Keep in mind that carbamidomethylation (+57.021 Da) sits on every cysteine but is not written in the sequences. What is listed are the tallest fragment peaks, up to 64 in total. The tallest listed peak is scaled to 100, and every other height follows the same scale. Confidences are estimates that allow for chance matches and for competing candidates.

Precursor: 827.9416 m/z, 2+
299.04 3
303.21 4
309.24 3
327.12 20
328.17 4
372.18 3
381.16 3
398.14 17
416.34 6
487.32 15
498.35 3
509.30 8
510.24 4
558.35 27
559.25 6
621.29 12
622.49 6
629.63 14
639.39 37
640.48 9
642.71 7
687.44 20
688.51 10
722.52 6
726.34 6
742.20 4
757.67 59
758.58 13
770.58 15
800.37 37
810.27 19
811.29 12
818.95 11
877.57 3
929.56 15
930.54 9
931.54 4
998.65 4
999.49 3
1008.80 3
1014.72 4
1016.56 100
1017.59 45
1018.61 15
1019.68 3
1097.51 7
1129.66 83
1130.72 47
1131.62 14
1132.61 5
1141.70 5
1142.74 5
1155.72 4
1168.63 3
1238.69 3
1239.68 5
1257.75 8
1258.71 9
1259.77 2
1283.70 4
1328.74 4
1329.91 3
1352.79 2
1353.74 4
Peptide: (+26.02)-DANAKLSELEAALQR
Certainty: high, 85%
Close rivals: none
Theoretical neutral mass: 1653.8686 Da
Precursor error: +0.0 ppm
Cleavages seen: 12 of 14
Residues the ladder does not order: A2-N3, Q14-R15
Fragment assignments: y2 (303.21), b3-H2O (309.24), b3 (327.12), b4-NH3 (381.16), b4 (398.14), y3 (416.34), y4 (487.32), a5 (498.35), b5-NH3 (509.30), y5 (558.35), y5 M+1 (559.25), b6-H2O (621.29), y11 2+ (629.63), b6 (639.39), b6 M+1 (640.48), y6 (687.44), y6 M+1 (688.51), b7 (726.34), y14 2+ (757.67), y7 (800.37), precursor-H2O 2+ (818.95), y8 (929.56), y8 M+1 (930.54), y9-H2O (998.65), y9 (1016.56), y9 M+1 (1017.59), b10 (1097.51), y10 (1129.66), y10 M+1 (1130.72), b11 (1168.63), y11 (1257.75), y12 (1328.74), y12 M+1 (1329.91), b13 (1352.79)

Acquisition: The sample under study is from Homo sapiens. The study asks how the paralogous pseudokinases NRBP1 and NRBP2 regulate LINE1 retrotransposition. Endogenous NRBP1/2 was immunoprecipitated from MCF-7 cells with an antibody recognising both proteins and compared with a normal rabbit IgG control, in three replicates, to define the interactome. Sample details: strain: MCF-7; material: cells; extract: immunoprecipitate, in-gel trypsin digest. Proteins were digested with trypsin. The fragment scans are low resolution (about ±0.5 m/z).